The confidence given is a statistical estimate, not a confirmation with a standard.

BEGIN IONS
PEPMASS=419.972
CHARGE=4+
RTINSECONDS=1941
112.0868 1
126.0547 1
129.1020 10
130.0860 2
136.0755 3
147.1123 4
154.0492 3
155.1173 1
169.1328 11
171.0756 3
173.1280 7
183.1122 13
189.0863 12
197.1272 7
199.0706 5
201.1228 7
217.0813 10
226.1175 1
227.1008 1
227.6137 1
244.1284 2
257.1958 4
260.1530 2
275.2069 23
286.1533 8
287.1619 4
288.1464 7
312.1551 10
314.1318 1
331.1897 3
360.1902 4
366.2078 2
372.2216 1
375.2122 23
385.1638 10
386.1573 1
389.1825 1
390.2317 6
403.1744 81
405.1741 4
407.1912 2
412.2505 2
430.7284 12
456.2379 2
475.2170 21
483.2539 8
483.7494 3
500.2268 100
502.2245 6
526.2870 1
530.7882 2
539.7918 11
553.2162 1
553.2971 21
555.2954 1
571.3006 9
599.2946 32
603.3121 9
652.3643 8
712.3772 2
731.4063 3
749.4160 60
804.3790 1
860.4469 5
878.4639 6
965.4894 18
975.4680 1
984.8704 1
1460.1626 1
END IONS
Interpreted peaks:
y1 +K 147.1123
y2 +K 275.2069
y3 +D 390.2317
y4 +Y 553.2971
y5 +V 652.3643
y6 +P 749.4160
y6(2+) 375.2122
y7 +E 878.4639
y8 +S 965.4894
y8(2+) 483.2539
y9(2+) +L 539.7918
b2 +RM 288.1464
b3 +D 403.1744
b4 +P 500.2268
b5 +V 599.2946
b6 +L 712.3772
y1-H2O 129.1020
y1-NH3 130.0860
y2-H2O 257.1958
y3-H2O 372.2216
y6-H2O 731.4063
y6-H2O(2+) 366.2078
y7-H2O 860.4469
y7-H2O(2+) 430.7284
y9-H2O(2+) 530.7882
b3-H2O 385.1638
a2 260.1530
a5 571.3006
internal PV-CO 169.1328
internal LS-CO 173.1280
internal LS-H2O 183.1122
internal SE-CO 189.0863
internal PV 197.1272
internal SE-H2O 199.0706
internal LS 201.1228
internal SE 217.0813
internal EP 227.1008
internal DK 244.1284
internal DPV 312.1551
internal SEP 314.1318
internal PVY 360.1902
internal YDK 407.1912
internal PVYD 475.2170
internal PVLSE 526.2870
internal PVYDK 603.3121
imm(R-NH3) 112.0868
imm(Y) 136.0755
First choice: RMDPVLSEPVYDKK [firm, 99%]
Chemical formula: C74H121N19O23S
Matched intensity: 92%
Bond coverage: 12 of 13
Protein match: Transcription factor RelB (RELB, Q01201)
Location: 283-296
Order not fixed by the main ion series: R1-M2

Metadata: The sample originates from Homo sapiens. The enzyme used for digestion was trypsin. Fragmentation technique: HCD.